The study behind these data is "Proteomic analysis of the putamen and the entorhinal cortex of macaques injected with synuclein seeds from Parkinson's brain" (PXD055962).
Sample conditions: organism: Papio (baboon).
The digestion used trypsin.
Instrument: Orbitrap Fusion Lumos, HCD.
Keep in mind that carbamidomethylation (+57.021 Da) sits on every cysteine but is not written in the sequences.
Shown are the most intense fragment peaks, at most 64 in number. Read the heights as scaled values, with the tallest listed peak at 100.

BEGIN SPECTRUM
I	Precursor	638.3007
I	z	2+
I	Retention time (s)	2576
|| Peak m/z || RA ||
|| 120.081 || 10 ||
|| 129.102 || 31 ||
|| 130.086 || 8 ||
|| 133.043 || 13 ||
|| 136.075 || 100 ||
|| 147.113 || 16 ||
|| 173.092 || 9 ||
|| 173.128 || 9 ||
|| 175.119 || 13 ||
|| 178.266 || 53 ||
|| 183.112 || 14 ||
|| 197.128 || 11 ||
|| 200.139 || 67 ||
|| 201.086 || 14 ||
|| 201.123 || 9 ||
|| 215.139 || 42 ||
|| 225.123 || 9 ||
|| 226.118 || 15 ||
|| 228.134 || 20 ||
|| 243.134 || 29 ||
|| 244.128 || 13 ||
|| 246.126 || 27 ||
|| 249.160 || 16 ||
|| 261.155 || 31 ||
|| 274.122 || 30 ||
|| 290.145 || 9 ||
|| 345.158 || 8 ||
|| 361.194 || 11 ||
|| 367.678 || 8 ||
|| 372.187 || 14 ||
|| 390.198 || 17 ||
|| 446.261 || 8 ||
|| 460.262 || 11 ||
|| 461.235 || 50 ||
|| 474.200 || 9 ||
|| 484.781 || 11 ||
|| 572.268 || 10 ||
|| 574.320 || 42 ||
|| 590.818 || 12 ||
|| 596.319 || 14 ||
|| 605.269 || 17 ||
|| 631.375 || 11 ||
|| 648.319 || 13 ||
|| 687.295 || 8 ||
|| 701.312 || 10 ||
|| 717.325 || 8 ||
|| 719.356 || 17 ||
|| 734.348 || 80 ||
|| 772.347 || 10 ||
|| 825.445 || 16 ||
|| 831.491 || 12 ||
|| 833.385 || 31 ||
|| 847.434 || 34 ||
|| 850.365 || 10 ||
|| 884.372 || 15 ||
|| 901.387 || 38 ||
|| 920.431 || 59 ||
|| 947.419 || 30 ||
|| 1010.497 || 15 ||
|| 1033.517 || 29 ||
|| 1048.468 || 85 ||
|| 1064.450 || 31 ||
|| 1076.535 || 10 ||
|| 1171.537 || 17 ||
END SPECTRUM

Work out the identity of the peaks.
y1 (175.119) | y2 (290.145) | y4 (605.269) | y6 (833.385) | y7 (947.419) | y8 (1048.468) | b2 (228.134) | y9-H2O++ (572.268) | a2 (200.139)

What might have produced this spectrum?
- NLTNVEWEDR 99%
Probable co-eluting peptide: VDKNDEAEYICIAENK, 3+, precursor 637.63. Ions: y1 (147.113) | y2 (261.155) | y3 (390.198) | y4 (461.235) | y5 (574.320) | b6 (701.312) | y6 (734.348) | b7 (772.347) | y7 (847.434) | b8 (901.387) | y8 (1010.497) | b9 (1064.450)